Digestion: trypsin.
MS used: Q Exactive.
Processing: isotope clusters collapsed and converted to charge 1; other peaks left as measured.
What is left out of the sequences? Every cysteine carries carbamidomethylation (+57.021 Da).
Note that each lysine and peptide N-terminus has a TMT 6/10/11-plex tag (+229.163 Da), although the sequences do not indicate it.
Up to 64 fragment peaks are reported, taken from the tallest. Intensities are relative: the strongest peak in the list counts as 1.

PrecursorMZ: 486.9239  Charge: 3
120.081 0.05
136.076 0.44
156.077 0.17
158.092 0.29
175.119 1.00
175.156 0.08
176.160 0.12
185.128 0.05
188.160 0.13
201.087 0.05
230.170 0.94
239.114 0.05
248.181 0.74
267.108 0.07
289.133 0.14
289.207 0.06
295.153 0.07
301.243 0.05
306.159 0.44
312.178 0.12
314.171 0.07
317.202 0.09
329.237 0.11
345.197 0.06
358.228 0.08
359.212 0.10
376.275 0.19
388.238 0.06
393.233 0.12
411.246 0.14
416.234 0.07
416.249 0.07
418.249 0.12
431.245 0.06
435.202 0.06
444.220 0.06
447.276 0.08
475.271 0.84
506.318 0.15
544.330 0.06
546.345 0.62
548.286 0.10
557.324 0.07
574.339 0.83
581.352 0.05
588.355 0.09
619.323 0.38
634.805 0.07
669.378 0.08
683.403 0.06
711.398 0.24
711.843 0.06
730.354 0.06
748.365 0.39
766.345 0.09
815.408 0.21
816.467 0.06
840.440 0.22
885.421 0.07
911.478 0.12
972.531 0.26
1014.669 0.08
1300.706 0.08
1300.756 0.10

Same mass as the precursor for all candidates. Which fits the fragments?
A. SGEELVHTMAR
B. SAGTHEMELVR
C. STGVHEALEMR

C - STGVHEALEMR.

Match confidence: very strong, 99%
Peak identities: 158.092 y1-NH3, 175.119 y1, 185.128 internal AL, 201.087 internal EA, 230.170 whole tag, 239.114 internal HE-CO, 267.108 internal HE, 289.133 y2-NH3, 289.207 a1, 306.159 y2, 314.171 internal EAL, 317.202 b1, 418.249 b2, 435.202 y3, 447.276 a3, 475.271 b3, 546.345 a4, 548.286 y4, 574.339 b4, 619.323 y5, 683.403 a5, 711.398 b5, 730.354 y6-H2O, 748.365 y6, 840.440 b6, 885.421 y7, 911.478 b7